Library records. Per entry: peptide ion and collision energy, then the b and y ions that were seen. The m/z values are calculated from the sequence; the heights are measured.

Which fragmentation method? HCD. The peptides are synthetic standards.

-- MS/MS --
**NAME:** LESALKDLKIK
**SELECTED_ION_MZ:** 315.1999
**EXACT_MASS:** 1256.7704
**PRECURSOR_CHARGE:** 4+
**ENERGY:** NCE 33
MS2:
- (147.113, 100) y1
- (243.134, 17) b2
- (251.192, 33) y4++
- (260.197, 79) y2
- (330.166, 6) b3
- (372.753, 11) y6++
- (388.292, 76) y3
- (429.295, 7) y7++
- (464.813, 7) y8++
- (501.376, 17) y4
- (616.403, 43) y5
- (744.498, 26) y6

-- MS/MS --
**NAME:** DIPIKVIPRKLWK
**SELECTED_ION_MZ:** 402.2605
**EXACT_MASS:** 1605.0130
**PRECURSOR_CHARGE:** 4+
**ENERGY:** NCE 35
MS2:
- (147.113, 100) y1
- (229.118, 26) b2
- (244.162, 14) y5+++
- (333.192, 12) y2
- (347.231, 7) y8+++
- (414.266, 24) y6++
- (446.276, 11) y3
- (459.975, 62) y11+++
- (470.808, 16) y7++
- (520.342, 34) y8++
- (584.390, 88) y9++
- (640.932, 28) y10++
- (827.525, 56) y6
- (940.609, 27) y7
- (1039.677, 23) y8

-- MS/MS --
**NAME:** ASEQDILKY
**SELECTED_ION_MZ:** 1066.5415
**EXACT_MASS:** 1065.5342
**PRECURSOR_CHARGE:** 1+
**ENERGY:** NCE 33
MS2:
- (159.076, 5) b2
- (182.081, 4) y1
- (288.119, 7) b3
- (310.176, 40) y2
- (416.178, 19) b4
- (423.260, 17) y3
- (531.205, 100) b5
- (536.344, 5) y4
- (644.289, 50) b6
- (651.371, 3) y5
- (757.373, 13) b7
- (779.430, 5) y6

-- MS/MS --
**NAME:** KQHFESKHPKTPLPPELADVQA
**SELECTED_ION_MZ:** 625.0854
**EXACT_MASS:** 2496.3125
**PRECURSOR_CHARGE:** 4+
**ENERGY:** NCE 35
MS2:
- (218.114, 39) y2
- (257.161, 14) b2
- (317.182, 3) y3
- (394.220, 16) b3
- (450.242, 3) b11+++
- (511.762, 17) b8++
- (520.288, 10) b13+++
- (541.288, 7) b4
- (552.639, 37) b14+++
- (584.990, 20) b15+++
- (616.330, 10) y6
- (628.004, 81) b16+++
- (665.699, 60) b17+++
- (670.331, 12) b5
- (674.860, 6) b11++
- (689.378, 39) b18+++
- (723.386, 14) b12++
- (727.720, 100) b19+++
- (757.363, 6) b6
- (760.743, 12) b20+++
- (779.928, 75) b13++
- (828.454, 16) b14++
- (885.458, 13) b7
- (941.502, 39) b16++
- (998.044, 5) b17++
- (1022.517, 8) b8
- (1091.076, 24) b19++

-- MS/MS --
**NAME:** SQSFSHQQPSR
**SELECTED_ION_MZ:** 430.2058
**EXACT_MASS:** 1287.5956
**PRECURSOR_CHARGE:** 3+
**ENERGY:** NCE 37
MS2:
- (175.119, 30) y1
- (180.106, 2) y3++
- (216.098, 30) b2
- (262.151, 10) y2
- (303.130, 3) b3
- (359.204, 80) y3
- (376.694, 43) y6++
- (420.210, 19) y7++
- (487.262, 45) y4
- (493.744, 6) y8++
- (537.260, 9) y9++
- (615.321, 100) y5
- (752.380, 32) y6
- (839.412, 38) y7
- (986.480, 2) y8

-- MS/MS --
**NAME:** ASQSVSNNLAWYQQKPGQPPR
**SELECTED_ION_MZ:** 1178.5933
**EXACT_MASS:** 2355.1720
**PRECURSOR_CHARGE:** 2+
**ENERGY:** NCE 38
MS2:
- (175.119, 19) y1
- (272.172, 6) y2
- (287.135, 5) b3
- (369.224, 55) y3
- (374.167, 9) b4
- (554.305, 7) y5
- (651.357, 100) y6
- (779.452, 19) y7
- (907.511, 14) y8
- (1035.569, 17) y9
- (1198.633, 30) y10
- (1384.712, 27) y11
- (1455.749, 29) y12
- (1568.833, 8) y13
- (1883.951, 8) y16

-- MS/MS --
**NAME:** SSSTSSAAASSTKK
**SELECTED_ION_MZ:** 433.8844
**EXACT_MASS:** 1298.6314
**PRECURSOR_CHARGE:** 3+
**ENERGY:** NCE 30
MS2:
- (147.113, 60) y1
- (175.071, 80) b2
- (311.182, 20) y6++
- (463.287, 27) y4
- (469.251, 44) y10++
- (519.775, 36) y11++
- (550.320, 75) y5
- (563.291, 100) y12++
- (606.807, 42) y13++
- (621.357, 71) y6
- (692.394, 80) y7
- (763.431, 33) y8
- (850.463, 53) y9
- (937.495, 60) y10

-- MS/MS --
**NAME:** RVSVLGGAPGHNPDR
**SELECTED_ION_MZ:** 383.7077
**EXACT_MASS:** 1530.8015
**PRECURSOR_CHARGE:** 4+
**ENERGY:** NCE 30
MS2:
- (175.119, 39) y1
- (194.103, 2) y3++
- (264.796, 4) y7+++
- (319.654, 27) y5++
- (343.209, 28) b3
- (348.165, 11) y6++
- (387.199, 31) y3
- (396.691, 92) y7++
- (432.210, 3) y8++
- (442.277, 100) b4
- (460.720, 4) y9++
- (489.231, 27) y10++
- (501.242, 27) y4
- (555.361, 5) b5
- (638.300, 13) y5
- (669.404, 13) b7
- (695.322, 24) y6
- (792.375, 24) y7

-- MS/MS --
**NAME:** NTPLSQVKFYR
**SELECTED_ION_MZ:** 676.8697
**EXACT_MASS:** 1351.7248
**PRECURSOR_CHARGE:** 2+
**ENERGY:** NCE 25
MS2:
- (175.119, 2) y1
- (216.098, 10) b2
- (313.151, 1) b3
- (338.182, 2) y2
- (420.740, 1) y6++
- (426.235, 2) b4
- (464.256, 2) y7++
- (485.251, 4) y3
- (513.267, 1) b5
- (520.798, 1) y8++
- (569.324, 100) y9++
- (613.346, 3) y4
- (619.848, 7) y10++
- (641.325, 1) b6
- (712.414, 3) y5
- (740.394, 1) b7
- (840.473, 2) y6
- (868.489, 1) b8
- (927.505, 6) y7
- (1015.557, 1) b9
- (1040.589, 2) y8
- (1137.641, 19) y9
- (1178.620, 1) b10

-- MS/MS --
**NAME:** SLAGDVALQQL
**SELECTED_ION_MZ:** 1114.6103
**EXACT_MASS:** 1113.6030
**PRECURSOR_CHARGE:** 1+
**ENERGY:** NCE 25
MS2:
- (132.102, 1) y1
- (201.123, 3) b2
- (260.160, 36) y2
- (272.160, 4) b3
- (329.182, 2) b4
- (388.219, 42) y3
- (444.209, 24) b5
- (501.303, 33) y4
- (543.277, 44) b6
- (572.340, 41) y5
- (614.314, 100) b7
- (671.409, 11) y6
- (727.398, 90) b8
- (786.436, 1) y7
- (843.457, 9) y8
- (855.457, 73) b9
- (914.494, 14) y9
- (983.516, 60) b10
- (1027.578, 1) y10

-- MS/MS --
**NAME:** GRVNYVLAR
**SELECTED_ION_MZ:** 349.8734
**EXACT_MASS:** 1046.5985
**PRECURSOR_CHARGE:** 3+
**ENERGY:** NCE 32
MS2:
- (175.119, 68) y1
- (180.124, 1) y3++
- (214.130, 8) b2
- (246.156, 23) y2
- (313.198, 4) b3
- (359.240, 100) y3
- (417.745, 2) y7++
- (427.241, 49) b4
- (458.309, 17) y4
- (590.305, 34) b5
- (621.372, 1) y5
- (689.373, 2) b6